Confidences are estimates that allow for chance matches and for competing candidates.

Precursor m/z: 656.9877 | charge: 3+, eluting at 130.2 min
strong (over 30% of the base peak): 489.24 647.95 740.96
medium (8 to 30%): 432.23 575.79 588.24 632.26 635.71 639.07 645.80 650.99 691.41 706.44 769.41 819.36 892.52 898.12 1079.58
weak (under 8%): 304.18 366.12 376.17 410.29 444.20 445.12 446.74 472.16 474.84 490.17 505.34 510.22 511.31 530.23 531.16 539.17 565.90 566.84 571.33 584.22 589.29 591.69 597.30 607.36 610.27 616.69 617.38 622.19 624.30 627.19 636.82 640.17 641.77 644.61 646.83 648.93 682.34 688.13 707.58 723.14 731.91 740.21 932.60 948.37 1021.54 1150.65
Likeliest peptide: [+229.1629]-LYTVN[+0.9840]AEEC[+57.0215]AVGQER (confidence 0.95)
Precursor error: -2.5 ppm
Explained intensity: 47%
Bonds covered: 10 of 14
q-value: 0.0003
Protein match: Enoyl-CoA delta isomerase 2 (Eci3, A0A0G2K277)
Taxon: Rattus norvegicus
Precursor neutral mass: 1967.941 Da
Order not fixed by the main ion series: L1-T3, N5-A6, C9-A10
Labelled peaks: y2 304.18 | y7^2+ 410.29 | y3 432.23 | y8^2+ 474.84 | y4 489.24 | y4 isotope 490.17 | b7^2+ 511.31 | y5-NH3 571.33 | b8^2+ 575.79 | y5 588.24 | b3 607.36 | y11^2+ 632.26 | p-H2O^3+ 650.99 | b10^2+ 691.41 | b4 706.44 | b4 isotope 707.58 | b11^2+ 740.96 | b12^2+ 769.41 | y7 819.36 | b6 892.52 | b14^2+ 898.12 | y8 948.37 | b7 1021.54 | b8 1150.65

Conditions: The sample is from Rattus norvegicus. Sample details: strain: Han Wistar (RjHan:WI); time: 12 weeks on diet; diet: CDAA and CSAA animals mixed in one TMT plex. The proteins were cleaved with trypsin. These are CID spectra acquired on Orbitrap Fusion Lumos. The fragment scans are low resolution (about ±0.5 m/z).